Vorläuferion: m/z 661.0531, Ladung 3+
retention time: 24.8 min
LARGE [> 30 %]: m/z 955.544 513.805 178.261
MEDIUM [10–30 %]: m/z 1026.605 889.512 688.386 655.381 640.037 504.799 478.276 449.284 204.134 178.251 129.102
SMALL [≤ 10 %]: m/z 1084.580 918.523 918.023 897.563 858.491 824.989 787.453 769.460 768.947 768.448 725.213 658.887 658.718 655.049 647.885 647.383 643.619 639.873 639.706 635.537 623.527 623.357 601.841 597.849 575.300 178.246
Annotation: 204.134 y2 | 575.300 y5 | 688.386 y6 | 787.453 y7 | 858.491 y8 | 955.544 y9 | 478.276 y9 2+ | 1084.580 y10 | 769.460 b7 | 897.563 b8 | 449.284 b8 2+ | 1026.605 b9 | 513.805 b9 2+ | 597.849 b11 2+ | 647.383 b12 2+ | 768.448 b14 2+ | 824.989 b15 2+ | 889.512 b16 2+ | 918.023 b17 2+ | 129.102 y1-H2O | 623.357 b6-H2O | 504.799 b9-H2O 2+ | 655.049 p-H2O 3+ | 655.381 p-NH3 3+ | 647.885 b12 2+ M+1 | 768.947 b14 2+ M+1 | 918.523 b17 2+ M+1
Proposed sequence: SPKRATKKEPAVLELEGK, high
Modified residues: none
Formula: C87H153N25O27
Calculated mass: 1980.1368 Da
Mass error: +0.4 ppm
Matched intensity: 64%
Cleavages seen: 11 of 17
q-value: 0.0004
Protein match: Adenylyl cyclase-associated protein 1 (CAP1, Q01518)
Protein positions: 310-327
Protein's organism: Homo sapiens
Order not fixed by the main ion series: S1-K7

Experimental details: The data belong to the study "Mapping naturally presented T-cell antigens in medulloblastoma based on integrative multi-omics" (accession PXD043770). Sample origin: Homo sapiens. Recorded for this sample: material: brain tumor tissue; clinical group: medulloblastoma; extract: HLA class II immunoprecipitation (Tü39 and L243). The peptides were not produced by a protease digestion step. Run on Orbitrap Fusion Lumos, fragmented with HCD.